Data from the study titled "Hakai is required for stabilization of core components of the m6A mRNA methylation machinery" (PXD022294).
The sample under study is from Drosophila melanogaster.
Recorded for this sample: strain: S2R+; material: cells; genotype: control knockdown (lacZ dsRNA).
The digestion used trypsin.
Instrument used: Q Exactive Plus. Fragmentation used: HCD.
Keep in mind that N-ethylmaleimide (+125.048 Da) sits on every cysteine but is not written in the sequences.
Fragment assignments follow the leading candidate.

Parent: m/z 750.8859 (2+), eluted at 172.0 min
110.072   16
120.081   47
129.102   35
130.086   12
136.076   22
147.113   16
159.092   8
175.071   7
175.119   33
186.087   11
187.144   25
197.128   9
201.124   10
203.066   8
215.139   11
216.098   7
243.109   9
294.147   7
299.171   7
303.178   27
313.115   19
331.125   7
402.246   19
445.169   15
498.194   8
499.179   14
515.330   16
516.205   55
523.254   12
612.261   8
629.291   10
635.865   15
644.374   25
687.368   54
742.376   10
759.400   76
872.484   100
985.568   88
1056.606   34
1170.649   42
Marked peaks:
y1: 175.119
y2: 303.178
y3: 402.246
y4: 515.330
y5: 644.374
y6: 759.400
y7: 872.484
y8: 985.568
y9: 1056.606
y10: 1170.649
b2: 203.066
b3: 331.125
b4: 445.169
b5: 516.205
b6: 629.291
b7: 742.376
b3-H2O: 313.115
b5-H2O: 498.194
b5-NH3: 499.179
b6-NH3: 612.261
a2: 175.071
int(NA): 186.087
int(SQ): 216.098
int(QN): 243.109
int(NAL): 299.171
Sequences that fit:
#1 DSQNALLDELVQR [99%]
Elemental formula: C62H105N19O24 | Calculated monoisotopic mass: 1499.7580 Da | Share of listed intensity explained: 69% | Backbone bonds with an ion: 11 of 12 | Precursor neutral mass: 1499.757 Da